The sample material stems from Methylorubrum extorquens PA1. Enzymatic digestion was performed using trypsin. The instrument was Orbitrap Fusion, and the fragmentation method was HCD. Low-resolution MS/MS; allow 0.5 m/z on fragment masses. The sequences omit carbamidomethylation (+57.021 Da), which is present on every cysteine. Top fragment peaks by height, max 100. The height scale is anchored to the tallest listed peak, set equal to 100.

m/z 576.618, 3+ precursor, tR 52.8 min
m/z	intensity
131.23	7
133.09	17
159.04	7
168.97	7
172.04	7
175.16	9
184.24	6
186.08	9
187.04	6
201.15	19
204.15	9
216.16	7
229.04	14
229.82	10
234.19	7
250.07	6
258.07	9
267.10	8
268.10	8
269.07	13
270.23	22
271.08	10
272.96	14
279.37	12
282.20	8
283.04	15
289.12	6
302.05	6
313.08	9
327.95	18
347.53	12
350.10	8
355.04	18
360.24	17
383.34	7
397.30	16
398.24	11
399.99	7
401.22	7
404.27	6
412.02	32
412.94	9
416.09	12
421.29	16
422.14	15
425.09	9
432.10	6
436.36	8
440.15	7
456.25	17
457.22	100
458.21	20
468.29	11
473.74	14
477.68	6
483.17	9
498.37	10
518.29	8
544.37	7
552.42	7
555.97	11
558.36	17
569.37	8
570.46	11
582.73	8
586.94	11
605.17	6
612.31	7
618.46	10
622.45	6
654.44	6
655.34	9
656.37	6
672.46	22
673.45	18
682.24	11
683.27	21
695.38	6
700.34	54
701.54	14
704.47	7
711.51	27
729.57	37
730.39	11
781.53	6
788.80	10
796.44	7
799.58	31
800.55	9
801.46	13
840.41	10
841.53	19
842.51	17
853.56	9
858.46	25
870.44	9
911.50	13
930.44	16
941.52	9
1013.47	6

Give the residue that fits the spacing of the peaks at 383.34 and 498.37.
The spacing of 115.03 matches aspartate (D), whose residue mass is 115.03.

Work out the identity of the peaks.
y(1) +R 175.16; y(2) +N 289.12; y(3) +A 360.24; y(4) +P 457.22; y(5) +T 558.36; y(6) +N 672.46; y(7) +G 729.57; y(8) +E 858.46; b(3) +TPA 270.23; b(4) +I 383.34; b(5) +D 498.37; b(6) +A 569.37; b(7) +M 700.34; b(8) +V 799.58; b(9) +A 870.44; y(6)-H2O 654.44; y(6)-NH3 655.34; b(8)-H2O 781.53; y(4) M+1 458.21; y(7) M+1 730.39; b(8) M+1 800.55

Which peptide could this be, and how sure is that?
TPAIDAMVAEGNTPANR [99%]

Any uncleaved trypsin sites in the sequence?
Missed sites: 0.